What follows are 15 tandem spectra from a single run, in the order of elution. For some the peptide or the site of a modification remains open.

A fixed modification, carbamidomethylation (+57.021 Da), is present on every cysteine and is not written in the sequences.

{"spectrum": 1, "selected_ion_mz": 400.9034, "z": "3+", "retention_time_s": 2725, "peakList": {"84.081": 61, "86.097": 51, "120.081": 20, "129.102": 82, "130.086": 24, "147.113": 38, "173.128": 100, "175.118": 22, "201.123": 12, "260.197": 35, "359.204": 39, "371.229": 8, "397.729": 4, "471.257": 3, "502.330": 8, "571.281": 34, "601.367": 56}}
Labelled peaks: 84.081 K-NH3 immonium; 86.097 L/I immonium; 129.102 y1-H2O; 130.086 y1-NH3; 147.113 y1; 260.197 y2; 359.204 b3; 371.229 y3-H2O; 397.729 b7-H2O++; 471.257 b8++; 571.281 b5
ID: RTTPDKIEIK
Assignment confidence: 99%
Taxon: Pseudomonas putida | Residues whose order the peaks leave open: R1-T3, P4-D5, K6-E8

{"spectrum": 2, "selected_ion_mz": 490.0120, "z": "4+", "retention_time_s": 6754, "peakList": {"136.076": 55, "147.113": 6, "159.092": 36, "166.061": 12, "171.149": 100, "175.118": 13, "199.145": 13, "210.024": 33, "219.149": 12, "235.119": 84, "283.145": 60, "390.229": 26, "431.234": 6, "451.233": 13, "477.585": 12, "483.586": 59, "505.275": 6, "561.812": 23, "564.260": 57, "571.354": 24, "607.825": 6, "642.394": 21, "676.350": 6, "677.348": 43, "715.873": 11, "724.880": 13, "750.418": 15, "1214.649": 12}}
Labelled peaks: 136.076 Y immonium; 147.113 y1; 171.149 a2; 199.145 b2; 235.119 internal PH; 451.233 y13+++; 483.586 y14+++; 564.260 y6; 607.825 y12++; 676.350 y13++; 677.348 y7; 715.873 y14-H2O++; 724.880 y14++; 1214.649 y12
ID: VVFYPHTTVVHIGGESSK
Assignment confidence: 90%
Taxon: Pseudomonas putida | Residues whose order the peaks leave open: F3-Y4, T7-H11, G13-S17

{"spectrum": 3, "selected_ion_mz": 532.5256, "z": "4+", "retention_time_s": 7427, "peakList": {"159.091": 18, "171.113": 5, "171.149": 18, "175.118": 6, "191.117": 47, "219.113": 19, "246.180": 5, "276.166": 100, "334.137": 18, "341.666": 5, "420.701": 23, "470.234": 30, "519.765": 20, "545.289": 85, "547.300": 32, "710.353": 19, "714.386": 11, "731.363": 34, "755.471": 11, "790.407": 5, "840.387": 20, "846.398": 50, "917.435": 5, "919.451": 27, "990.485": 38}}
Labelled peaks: 171.113 internal AV; 175.118 y1; 276.166 y2; 341.666 y6++; 420.701 y8++; 470.234 y9++; 519.765 y10++; 790.407 b6; 840.387 y8; 919.451 b7; 990.485 b8
ID: LYRLDEEAVVVTGHGPDTR
Assignment confidence: 99%
Taxon: Pseudomonas putida | Residues whose order the peaks leave open: L1-E6, T12-G13, H14-D17

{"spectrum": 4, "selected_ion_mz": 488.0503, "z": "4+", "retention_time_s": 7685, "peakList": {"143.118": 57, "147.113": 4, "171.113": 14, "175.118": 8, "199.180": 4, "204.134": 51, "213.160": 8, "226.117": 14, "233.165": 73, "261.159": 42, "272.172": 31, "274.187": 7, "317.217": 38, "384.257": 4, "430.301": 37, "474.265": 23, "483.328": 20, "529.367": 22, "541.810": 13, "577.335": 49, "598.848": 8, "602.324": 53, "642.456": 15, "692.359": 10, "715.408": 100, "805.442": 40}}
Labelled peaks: 147.113 y1; 204.134 y2; 233.165 b5-H2O++; 317.217 y3; 384.257 b4; 430.301 y4; 483.328 b5; 529.367 y5; 541.810 b10++; 642.456 y6
ID: ALKAVVDKEQPQLVILGK
Assignment confidence: 99%
Taxon: Pseudomonas putida | Residues whose order the peaks leave open: A1-A4, V6-Q10, P11-Q12

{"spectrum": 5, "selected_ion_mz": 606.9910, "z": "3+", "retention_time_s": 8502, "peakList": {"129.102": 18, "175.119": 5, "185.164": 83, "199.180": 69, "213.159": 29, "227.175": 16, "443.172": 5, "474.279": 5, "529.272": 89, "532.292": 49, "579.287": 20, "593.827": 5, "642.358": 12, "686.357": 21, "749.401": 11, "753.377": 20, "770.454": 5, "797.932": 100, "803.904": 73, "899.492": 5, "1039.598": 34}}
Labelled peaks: 175.119 y1; 185.164 a2; 213.159 b2; 529.272 y4; 593.827 y10++; 642.358 y5; 749.401 b14-H2O++; 753.377 y13++; 770.454 y6; 803.904 y14++; 899.492 y7
ID: VLTGFDSSLEKIPQER
Assignment confidence: 99%
Taxon: Pseudomonas putida | Residues whose order the peaks leave open: V1-L2, G4-D6, S7-L9, P13-E15

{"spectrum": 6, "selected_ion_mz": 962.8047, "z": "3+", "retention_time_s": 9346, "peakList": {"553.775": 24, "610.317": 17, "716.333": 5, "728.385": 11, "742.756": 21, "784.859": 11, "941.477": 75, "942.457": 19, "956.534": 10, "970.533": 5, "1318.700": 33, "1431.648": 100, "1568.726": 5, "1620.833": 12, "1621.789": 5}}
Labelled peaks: 553.775 b8++; 610.317 b9++; 716.333 y13++; 728.385 b11++; 784.859 y14++; 941.477 b7-H2O; 942.457 b7-NH3; 1318.700 b10; 1431.648 y13; 1568.726 y14
ID: M(ox)RHYEIIFLVHPDQSEQVGGMVER
Assignment confidence: 60%

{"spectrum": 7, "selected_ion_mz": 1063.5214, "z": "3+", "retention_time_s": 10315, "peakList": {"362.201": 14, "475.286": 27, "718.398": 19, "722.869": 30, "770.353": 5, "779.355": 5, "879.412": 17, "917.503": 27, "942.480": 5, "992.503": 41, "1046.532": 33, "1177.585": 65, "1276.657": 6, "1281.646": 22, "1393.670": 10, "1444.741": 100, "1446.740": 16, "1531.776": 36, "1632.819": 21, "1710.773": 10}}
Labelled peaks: 362.201 y3; 475.286 y4; 718.398 y7; 722.869 y14++; 770.353 b13-NH3++; 879.412 b7; 917.503 y9; 992.503 b8; 1046.532 y10; 1177.585 y11; 1276.657 y12; 1393.670 b12; 1444.741 y14; 1531.776 y15; 1632.819 y16
ID: QEEHIELIASENYTSPAVMEAQGSVLTNK
Assignment confidence: 90%
Taxon: Pseudomonas putida | Residues whose order the peaks leave open: Q1-L7, A9-N12, P16-A17, A21-Q22, G23-V25, T27-K29

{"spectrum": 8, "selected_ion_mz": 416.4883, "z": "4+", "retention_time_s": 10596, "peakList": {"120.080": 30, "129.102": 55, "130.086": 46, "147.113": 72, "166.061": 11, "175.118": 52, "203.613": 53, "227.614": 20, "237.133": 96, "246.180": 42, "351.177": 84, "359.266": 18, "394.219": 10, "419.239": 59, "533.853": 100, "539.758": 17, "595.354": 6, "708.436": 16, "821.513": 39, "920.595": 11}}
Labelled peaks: 129.102 y1-H2O; 130.086 y1-NH3; 147.113 y1; 237.133 b2; 246.180 y2; 351.177 b3; 359.266 y3; 533.853 y9++; 539.758 b9++; 595.354 internal PLRDL; 708.436 internal PLRDLL
ID: VHNMDPLRDLLLVK
Assignment confidence: 99%
Taxon: Pseudomonas putida | Residues whose order the peaks leave open: V1-H2, M4-D5, P6-D9

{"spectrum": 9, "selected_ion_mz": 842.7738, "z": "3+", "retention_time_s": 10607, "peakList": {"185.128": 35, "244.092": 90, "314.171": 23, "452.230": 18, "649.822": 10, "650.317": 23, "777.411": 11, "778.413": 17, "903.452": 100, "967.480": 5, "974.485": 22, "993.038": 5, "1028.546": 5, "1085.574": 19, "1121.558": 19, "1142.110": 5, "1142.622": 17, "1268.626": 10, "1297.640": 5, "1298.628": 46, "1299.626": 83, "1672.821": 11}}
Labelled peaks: 185.128 internal AL; 244.092 b2; 452.230 y8++; 903.452 y8; 974.485 y9; 993.038 y18++; 1028.546 y19++; 1085.574 y20++; 1121.558 y10; 1142.110 y21++; 1268.626 y11
ID: DQLNAALKPHGLFFAPELSTSNR
Assignment confidence: 90%
Taxon: Pseudomonas putida | Residues whose order the peaks leave open: D1-Q2, A6-L12, P16-R23

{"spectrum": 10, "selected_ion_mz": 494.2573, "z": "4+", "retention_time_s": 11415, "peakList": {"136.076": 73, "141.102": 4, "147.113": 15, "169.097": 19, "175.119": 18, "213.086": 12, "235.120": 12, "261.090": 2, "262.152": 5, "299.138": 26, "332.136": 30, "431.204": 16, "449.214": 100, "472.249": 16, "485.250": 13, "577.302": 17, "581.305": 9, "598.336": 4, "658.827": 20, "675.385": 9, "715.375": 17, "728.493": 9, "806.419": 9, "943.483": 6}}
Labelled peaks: 141.102 internal PA-CO; 147.113 y1; 169.097 internal PA; 213.086 internal PD; 235.120 b2; 332.136 b3-H2O; 431.204 b4-H2O; 449.214 b4; 472.249 y7++; 577.302 internal PDVPPA; 581.305 y9++; 675.385 y5; 806.419 y6; 943.483 y7
ID: HPDVPPAVFAHMWQTLK
Assignment confidence: 90%
Taxon: Pseudomonas putida | Residues whose order the peaks leave open: H1-P2, D3-V4, P5-V8, F9-A10, W13-L16

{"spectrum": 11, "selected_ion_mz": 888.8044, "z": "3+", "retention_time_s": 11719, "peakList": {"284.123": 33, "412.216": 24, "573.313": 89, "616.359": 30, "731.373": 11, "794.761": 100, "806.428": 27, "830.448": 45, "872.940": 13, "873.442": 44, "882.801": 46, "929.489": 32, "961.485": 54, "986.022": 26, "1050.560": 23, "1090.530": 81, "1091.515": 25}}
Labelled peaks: 284.123 internal PAD; 412.216 internal PADK; 616.359 y5; 731.373 y6; 806.428 b8; 830.448 y7; 873.442 y16++; 882.801 precursor-H2O+++; 961.485 y8; 1050.560 y19++; 1090.530 y9
ID: (pyro)-QVAPADKIIGVAQGDKEMVDVVGWR
Assignment confidence: 90%
Taxon: Pseudomonas putida | Residues whose order the peaks leave open: Q1-D6, K7-I8, G10-K16, V21-R25

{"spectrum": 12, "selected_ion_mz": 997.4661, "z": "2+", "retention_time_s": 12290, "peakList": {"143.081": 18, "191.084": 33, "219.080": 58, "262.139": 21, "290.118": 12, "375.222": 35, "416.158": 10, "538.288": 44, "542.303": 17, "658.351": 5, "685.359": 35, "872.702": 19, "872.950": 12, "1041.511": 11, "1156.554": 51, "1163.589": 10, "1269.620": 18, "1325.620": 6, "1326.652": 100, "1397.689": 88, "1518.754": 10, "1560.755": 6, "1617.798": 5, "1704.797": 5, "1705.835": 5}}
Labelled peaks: 191.084 a2; 219.080 b2; 262.139 y2; 290.118 b3; 375.222 y3; 416.158 b5-H2O; 538.288 y4; 685.359 y5; 1041.511 y8; 1156.554 y9; 1269.620 y10; 1326.652 y11; 1397.689 y12; 1560.755 y13; 1617.798 y14; 1704.797 y15
ID: SMASGYAGLDNELFYLDK
Assignment confidence: 99%
Taxon: Pseudomonas putida | Residues whose order the peaks leave open: S1-M2, N11-L13, D17-K18

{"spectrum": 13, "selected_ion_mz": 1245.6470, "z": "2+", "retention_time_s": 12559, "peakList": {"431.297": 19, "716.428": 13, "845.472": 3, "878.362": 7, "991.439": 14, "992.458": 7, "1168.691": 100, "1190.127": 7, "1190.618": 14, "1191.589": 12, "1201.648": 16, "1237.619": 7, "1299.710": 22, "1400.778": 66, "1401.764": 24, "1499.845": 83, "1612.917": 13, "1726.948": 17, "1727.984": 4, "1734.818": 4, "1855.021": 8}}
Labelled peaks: 431.297 y4; 716.428 y7; 845.472 y8; 878.362 b8; 991.439 b9; 1168.691 y11; 1400.778 y13; 1499.845 y14; 1612.917 y15; 1855.021 y17
ID: SYGQEAQNIVTMPLLEGLDGVKK
Assignment confidence: 90%
Taxon: Pseudomonas putida | Residues whose order the peaks leave open: S1-A6, Q7-N8, T11-M12, P13-L15, G17-D19, G20-K23

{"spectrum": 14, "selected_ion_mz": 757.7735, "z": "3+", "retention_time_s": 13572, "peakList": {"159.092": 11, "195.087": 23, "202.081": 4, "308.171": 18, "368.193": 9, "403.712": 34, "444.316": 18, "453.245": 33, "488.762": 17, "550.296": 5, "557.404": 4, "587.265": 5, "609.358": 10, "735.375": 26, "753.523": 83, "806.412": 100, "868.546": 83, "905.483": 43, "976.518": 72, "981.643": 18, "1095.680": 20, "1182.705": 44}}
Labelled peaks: 195.087 b2; 202.081 internal SN; 308.171 b3; 368.193 b7++; 403.712 b8++; 444.316 y4; 453.245 b9++; 488.762 b10++; 550.296 b5; 557.404 y5; 735.375 b7; 753.523 y7; 806.412 b8; 868.546 y8; 905.483 b9; 976.518 b10; 981.643 y9; 1095.680 y10; 1182.705 y11
ID: GHILEGQAVALSNIDPVIALIK
Assignment confidence: 99%
Taxon: Pseudomonas putida | Residues whose order the peaks leave open: G1-H2, L4-E5, G6-Q7, P16-V17, A19-K22

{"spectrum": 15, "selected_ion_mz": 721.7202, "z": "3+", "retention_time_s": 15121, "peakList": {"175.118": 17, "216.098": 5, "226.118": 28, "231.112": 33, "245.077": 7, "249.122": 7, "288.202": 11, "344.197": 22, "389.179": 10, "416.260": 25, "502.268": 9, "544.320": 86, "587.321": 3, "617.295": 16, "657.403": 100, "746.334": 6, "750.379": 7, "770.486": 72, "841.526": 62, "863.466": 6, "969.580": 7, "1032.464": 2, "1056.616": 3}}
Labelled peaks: 175.118 y1; 216.098 internal SQ; 226.118 internal PQ; 231.112 b2-H2O; 245.077 internal DE; 249.122 b2; 288.202 y2; 344.197 b3-H2O; 389.179 internal PQY; 416.260 y3; 502.268 internal LPQY; 544.320 y4; 587.321 b5; 617.295 internal PQYLD; 657.403 y5; 746.334 internal PQYLDE; 750.379 b6; 770.486 y6; 841.526 y7; 863.466 b7; 969.580 y8; 1056.616 y9
ID: FTLPQYLDESQALIQQLR
Assignment confidence: 99%
Taxon: Pseudomonas putida | Residues whose order the peaks leave open: F1-T2, L3-Q5, D8-E9

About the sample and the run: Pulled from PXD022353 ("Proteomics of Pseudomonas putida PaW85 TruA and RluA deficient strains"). Taxon: Pseudomonas putida KT2440. Recorded for this sample: strain: PaW85 (KT2440 isogenic); material: whole cells; genotype: wild type; medium: M9 glucose + casamino acids; time: mid-log phase. Proteins were digested with trypsin. Mass spectrometer used: LTQ Orbitrap XL.